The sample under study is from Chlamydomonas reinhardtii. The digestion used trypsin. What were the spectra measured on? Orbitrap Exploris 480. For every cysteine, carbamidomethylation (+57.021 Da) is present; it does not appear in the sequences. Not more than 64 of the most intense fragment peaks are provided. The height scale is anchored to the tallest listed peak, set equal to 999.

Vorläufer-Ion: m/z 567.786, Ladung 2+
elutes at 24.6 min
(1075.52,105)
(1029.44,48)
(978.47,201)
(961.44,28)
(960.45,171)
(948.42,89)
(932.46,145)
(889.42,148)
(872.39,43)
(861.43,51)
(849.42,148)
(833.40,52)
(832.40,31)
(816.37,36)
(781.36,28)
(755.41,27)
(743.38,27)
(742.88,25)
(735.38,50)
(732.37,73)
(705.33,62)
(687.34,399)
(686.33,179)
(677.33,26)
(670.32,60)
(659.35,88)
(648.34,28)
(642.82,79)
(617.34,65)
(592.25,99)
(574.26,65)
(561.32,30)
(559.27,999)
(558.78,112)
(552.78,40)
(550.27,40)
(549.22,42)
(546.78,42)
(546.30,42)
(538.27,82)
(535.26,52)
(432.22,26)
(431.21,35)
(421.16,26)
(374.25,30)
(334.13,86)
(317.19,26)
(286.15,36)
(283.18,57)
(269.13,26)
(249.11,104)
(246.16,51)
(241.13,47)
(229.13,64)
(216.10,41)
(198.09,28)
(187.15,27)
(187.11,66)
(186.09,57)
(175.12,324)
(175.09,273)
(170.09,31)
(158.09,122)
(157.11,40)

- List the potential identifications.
  RENSSLW(ox)AR
Probability correct: 90%
Other contenders: none in contention

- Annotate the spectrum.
  y1-H2O 157.11, y1-NH3 158.09, y1 175.12, y2-NH3 229.13, y2 246.16, b2-NH3 269.13, b2 286.15, y3-NH3 431.21, precursor-H2O++ 558.78, precursor-NH3++ 559.27, y4 561.32, b5 574.26, y5 648.34, a6 659.35, b6-NH3 670.32, b6 687.34, y6 735.38, y7-NH3 832.40, y7 849.42, a7 861.43, b7-NH3 872.39, b7 889.42, a8 932.46, b8 960.45, y8-NH3 961.44, y8 978.47

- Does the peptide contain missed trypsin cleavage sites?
  Missed cleavages: 1; C-terminal to R1.

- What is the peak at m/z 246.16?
  At m/z 246.16 the ion is y2, which denotes the last 2 residues (AR), charge 1+.

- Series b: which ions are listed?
  b2, b5, b6, b7 and b8.

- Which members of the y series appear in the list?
  y1, y2, y4, y5, y6, y7 and y8.